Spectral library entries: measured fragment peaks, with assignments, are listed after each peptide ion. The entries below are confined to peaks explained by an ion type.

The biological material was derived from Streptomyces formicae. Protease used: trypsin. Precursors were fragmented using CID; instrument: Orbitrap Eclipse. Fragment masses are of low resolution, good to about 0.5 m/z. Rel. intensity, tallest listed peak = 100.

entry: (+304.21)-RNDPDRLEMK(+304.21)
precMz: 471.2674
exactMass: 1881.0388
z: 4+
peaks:
345.7 100 <b3^2>
451.3 4 <y1>
451.7 3 <b5^2>
490.8 3 <y5^2>
575.1 11 <b2>
582.3 3 <y2>
596.9 95 <y7^2>
645.3 2 <y8-18^2>
Est. probability: 99%

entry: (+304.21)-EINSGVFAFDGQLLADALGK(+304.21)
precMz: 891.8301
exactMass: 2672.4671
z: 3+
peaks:
451.3 29 <y1>
490.3 4 <y2-18>
508.4 100 <y2>
509.4 24 <y2 isotope>
621.5 30 <y3>
622.4 10 <y3 isotope>
692.5 9 <y4>
807.5 18 <y5>
833.0 4 <b13-18^2>
841.9 32 <b13^2>
860.5 7 <y6-18>
878.5 15 <y6>
879.5 6 <y6 isotope>
899.0 23 <b14^2>
904.5 16 <b6>
905.5 5 <b6 isotope>
925.1 5 <b15-18^2>
934.0 11 <b15^2>
935.1 13 <y15^2>
991.5 12 <y7 or b16^2>
1027.5 97 <b17^2>
1051.6 8 <b7>
1083.5 23 <b18^2>
1122.6 9 <b8>
1123.6 8 <b8 isotope>
1269.7 10 <b9>
1270.7 9 <b9 isotope>
Est. probability: 99%

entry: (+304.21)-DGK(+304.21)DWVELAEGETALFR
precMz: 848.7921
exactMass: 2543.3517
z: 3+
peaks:
512.8 100 <b4^2>
607.3 24 <y5>
655.4 23 <b6^2>
719.9 43 <b7^2>
776.4 37 <b8^2 or y7-17>
793.5 31 <y7>
794.4 16 <y7 isotope>
812.5 45 <b9^2>
876.5 22 <b10^2>
922.5 23 <y8>
923.5 16 <y8 isotope>
970.0 21 <b12^2>
993.6 29 <y9>
1063.5 49 <y16^2>
1106.7 24 <y10>
1107.7 21 <y10 isotope>
1192.7 40 <b5-18>
1193.6 65 <b5-17>
1210.7 13 <b5>
1235.6 28 <y11>
1236.7 26 <y11 isotope>
1520.9 39 <y13>
Est. probability: 99%